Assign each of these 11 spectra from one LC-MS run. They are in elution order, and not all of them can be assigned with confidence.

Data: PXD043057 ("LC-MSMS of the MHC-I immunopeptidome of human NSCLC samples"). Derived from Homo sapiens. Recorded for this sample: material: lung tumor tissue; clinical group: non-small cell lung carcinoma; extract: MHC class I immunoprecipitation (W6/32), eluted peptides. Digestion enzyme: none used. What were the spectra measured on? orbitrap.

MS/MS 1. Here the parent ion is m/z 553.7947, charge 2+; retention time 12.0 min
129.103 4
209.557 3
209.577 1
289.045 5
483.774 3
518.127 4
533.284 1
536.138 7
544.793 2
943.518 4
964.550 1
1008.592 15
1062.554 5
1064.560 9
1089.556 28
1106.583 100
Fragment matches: none
Top hit: not identified

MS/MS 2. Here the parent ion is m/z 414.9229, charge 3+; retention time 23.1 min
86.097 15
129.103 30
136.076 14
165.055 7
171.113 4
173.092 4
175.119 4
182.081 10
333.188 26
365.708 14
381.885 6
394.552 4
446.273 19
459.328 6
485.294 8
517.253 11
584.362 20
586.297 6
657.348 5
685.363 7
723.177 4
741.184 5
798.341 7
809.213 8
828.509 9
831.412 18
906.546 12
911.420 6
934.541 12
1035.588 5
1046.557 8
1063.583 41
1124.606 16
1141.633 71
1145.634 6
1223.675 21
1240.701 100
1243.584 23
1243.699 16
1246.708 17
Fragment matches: 459.328 y4, 586.297 b5, 685.363 b6 +V, 129.103 y1-18, 485.294 y9-18^2, 86.097 imm. L/I
Top hit: VRNSEVVAIKK (80%)

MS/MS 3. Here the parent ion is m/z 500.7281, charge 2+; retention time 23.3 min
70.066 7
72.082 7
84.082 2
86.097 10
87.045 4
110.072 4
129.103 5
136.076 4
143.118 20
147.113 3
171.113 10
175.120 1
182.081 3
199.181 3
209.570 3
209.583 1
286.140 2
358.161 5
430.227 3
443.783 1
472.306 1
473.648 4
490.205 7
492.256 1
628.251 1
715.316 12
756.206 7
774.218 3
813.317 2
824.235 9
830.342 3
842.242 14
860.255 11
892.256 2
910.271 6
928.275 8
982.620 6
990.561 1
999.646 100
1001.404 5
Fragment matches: 182.081 y1 +Y, 490.205 y4 +HNG, 715.316 y6 +PQ, 358.161 y6^2, 830.342 y7 +D, 171.113 b2 +AV, 286.140 b3 +D, 813.317 y7-17, 143.118 a2, 70.066 imm. P, 72.082 imm. V, 110.072 imm. H, 136.076 imm. Y
Top hit: AVDPQHNGY (75%)

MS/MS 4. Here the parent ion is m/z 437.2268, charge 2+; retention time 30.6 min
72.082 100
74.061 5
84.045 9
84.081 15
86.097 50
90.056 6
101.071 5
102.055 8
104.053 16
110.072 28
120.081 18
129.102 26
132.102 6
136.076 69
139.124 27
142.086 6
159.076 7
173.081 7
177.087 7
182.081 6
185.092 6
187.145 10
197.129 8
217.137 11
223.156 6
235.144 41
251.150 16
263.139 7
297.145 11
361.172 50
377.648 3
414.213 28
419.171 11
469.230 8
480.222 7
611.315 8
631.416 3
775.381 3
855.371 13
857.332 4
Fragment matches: 90.056 y1 +A, 177.087 y2 +S, 361.172 y4 +PS, 611.315 y6 +IH, 263.139 b2 +VY, 159.076 y2-18, 480.222 y5-18, 235.144 a2, 185.092 int PS, 223.156 int IH-28, 251.150 int IH, 414.213 int YIH, 72.082 imm. V, 86.097 imm. L/I, 110.072 imm. H, 136.076 imm. Y
Top hit: VYIHPSSA (65%)

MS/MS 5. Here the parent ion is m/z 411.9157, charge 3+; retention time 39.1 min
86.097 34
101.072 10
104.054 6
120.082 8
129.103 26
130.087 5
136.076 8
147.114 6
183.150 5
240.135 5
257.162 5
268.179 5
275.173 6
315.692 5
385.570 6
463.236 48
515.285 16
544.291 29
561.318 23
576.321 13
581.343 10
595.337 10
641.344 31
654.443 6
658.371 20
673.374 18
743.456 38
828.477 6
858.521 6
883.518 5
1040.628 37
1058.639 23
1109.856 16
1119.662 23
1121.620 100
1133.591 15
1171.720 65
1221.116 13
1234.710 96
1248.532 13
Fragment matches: none
Top hit: unassigned

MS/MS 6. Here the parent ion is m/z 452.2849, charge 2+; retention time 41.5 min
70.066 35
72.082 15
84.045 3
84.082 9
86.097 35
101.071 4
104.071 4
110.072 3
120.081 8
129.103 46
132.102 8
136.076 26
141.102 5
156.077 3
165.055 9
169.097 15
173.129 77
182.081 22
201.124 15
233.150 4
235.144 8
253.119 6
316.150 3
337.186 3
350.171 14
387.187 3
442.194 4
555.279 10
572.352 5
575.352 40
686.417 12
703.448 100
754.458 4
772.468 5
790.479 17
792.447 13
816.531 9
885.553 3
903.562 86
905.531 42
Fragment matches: 132.102 y1 +I, 233.150 y2 +T, 575.352 y5 +SRV, 703.448 y6 +K, 816.531 y7 +L, 201.124 b2 +SL, 572.352 b5 +KSR, 772.468 b7 +VT, 686.417 y6-17, 754.458 b7-18, 173.129 a2, 903.562 precursor, 72.082 imm. V, 84.082 imm. K-17, 86.097 imm. L/I
Top hit: SLKSRVTI (98%)
Precursor error: +0.4 ppm; Cleavages seen: 6 of 7

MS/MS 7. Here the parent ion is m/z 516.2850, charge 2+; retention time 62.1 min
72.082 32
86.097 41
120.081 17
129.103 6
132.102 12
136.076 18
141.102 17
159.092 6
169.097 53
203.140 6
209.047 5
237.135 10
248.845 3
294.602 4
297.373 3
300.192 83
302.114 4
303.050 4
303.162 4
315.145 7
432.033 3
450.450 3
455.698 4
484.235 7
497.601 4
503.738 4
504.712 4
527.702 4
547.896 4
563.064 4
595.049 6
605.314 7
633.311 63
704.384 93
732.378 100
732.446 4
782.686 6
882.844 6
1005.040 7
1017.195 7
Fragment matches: 132.102 y1 +L, 203.140 y2 +A, 300.192 y3 +P, 633.311 b5, 732.378 b6 +V, 605.314 a5, 704.384 a6, 141.102 int PA-28, 169.097 int PA, 72.082 imm. V, 86.097 imm. L/I, 136.076 imm. Y
Top hit: QRANYVPAL (75%)

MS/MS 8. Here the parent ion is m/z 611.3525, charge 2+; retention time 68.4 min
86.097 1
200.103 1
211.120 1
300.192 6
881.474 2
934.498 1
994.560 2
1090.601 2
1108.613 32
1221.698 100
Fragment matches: 881.474 y7, 994.560 y8 +L, 934.498 b8, 1090.601 b9 +R, 211.120 b2-17, 1221.698 precursor, 86.097 imm. L/I
Top hit: ARLSLTYERL (90%)
Precursor error: +2.2 ppm; Cleavages seen: 4 of 9; Organism: Homo sapiens

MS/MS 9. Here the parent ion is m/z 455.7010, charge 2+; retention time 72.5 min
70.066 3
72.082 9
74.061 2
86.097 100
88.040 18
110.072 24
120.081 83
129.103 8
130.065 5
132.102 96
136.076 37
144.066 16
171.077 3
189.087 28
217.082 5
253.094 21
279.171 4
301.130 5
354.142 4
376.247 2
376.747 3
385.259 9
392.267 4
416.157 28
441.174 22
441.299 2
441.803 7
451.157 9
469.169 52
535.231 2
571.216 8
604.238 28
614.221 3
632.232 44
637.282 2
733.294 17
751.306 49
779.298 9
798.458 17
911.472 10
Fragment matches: none
Top hit: unknown

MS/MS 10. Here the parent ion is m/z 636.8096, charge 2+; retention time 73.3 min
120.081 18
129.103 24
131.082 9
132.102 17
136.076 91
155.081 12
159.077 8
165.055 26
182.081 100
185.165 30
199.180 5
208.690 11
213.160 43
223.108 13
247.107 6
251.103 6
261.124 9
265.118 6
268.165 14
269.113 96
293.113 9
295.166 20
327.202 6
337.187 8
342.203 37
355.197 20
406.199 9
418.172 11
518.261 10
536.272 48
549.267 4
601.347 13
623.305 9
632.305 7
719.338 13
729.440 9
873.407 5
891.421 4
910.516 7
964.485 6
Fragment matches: 182.081 y1 +Y, 269.113 y2 +S, 536.272 y5 +PGL, 623.305 y6 +S, 159.077 b2 +SA, 549.267 b6, 891.421 b10, 251.103 y2-18, 518.261 y5-18, 418.172 b5-18, 632.305 b7-18, 719.338 b8-18, 873.407 b10-18, 131.082 a2, 155.081 int PG, 268.165 int PGL, 355.197 int SPGL, 136.076 imm. Y
Top hit: SAYGGLTSPGLSY (99%)
Precursor error: +1.0 ppm; Cleavages seen: 7 of 12; Organism: Homo sapiens

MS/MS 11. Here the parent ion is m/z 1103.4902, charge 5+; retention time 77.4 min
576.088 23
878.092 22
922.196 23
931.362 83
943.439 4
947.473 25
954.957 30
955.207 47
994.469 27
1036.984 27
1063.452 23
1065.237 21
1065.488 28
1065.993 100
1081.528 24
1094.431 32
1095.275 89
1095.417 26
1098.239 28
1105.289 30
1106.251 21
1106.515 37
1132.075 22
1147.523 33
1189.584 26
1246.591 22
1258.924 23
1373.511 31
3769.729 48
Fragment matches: none
Top hit: no reliable match